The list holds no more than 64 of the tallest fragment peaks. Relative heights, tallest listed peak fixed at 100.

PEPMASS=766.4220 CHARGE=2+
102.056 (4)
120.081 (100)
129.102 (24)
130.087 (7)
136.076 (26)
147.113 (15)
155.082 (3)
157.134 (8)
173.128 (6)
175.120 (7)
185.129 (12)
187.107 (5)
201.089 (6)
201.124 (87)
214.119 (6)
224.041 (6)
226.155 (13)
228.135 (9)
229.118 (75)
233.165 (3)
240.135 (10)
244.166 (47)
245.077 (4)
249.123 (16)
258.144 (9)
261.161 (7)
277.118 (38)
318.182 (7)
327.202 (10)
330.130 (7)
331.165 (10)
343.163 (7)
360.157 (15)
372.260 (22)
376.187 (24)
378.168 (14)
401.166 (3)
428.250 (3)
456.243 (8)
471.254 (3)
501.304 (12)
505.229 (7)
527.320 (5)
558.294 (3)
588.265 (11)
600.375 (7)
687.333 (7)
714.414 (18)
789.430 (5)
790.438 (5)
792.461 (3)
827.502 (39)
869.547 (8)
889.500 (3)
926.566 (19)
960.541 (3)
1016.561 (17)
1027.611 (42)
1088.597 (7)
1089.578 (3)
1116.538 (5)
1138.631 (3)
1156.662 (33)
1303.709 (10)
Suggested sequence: DLFETVLNVEKPK (confident)
Mods: none
Formula: C70H114N16O22
Calculated mass: 1530.8294 Da
Precursor error: +0.1 ppm
Intensity explained: 80%
Cleavages seen: 11 of 12
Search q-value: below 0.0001
Source protein: Glucose-6-phosphate isomerase (pgi, P80860)
Labelled peaks: 102.056: Imm-E | 120.081: Imm-F | 129.102: y1-H2O | 130.087: y1-NH3 | 147.113: y1 | 201.124: a2 | 214.119: internal NV | 226.155: y2-H2O | 228.135: internal LN | 229.118: b2 | 233.165: internal LF-CO | 240.135: internal EK-H2O | 244.166: y2 | 249.123: internal FE-CO | 258.144: internal EK | 261.161: internal LF | 277.118: internal FE | 327.202: internal VLN | 343.163: internal NVE | 360.157: internal FET-H2O | 372.260: y3 | 376.187: b3 | 378.168: internal FET | 428.250: internal TVLN | 456.243: internal LNVE | 471.254: internal NVEK | 501.304: y4 | 505.229: b4 | 588.265: b5-H2O | 600.375: y5 | 687.333: b6-H2O | 714.414: y6 | 827.502: y7 | 926.566: y8 | 1027.611: y9 | 1156.662: y10

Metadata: The sample is from Bacillus subtilis subsp. subtilis str. 168. The digest was prepared with trypsin. Acquired on Q Exactive.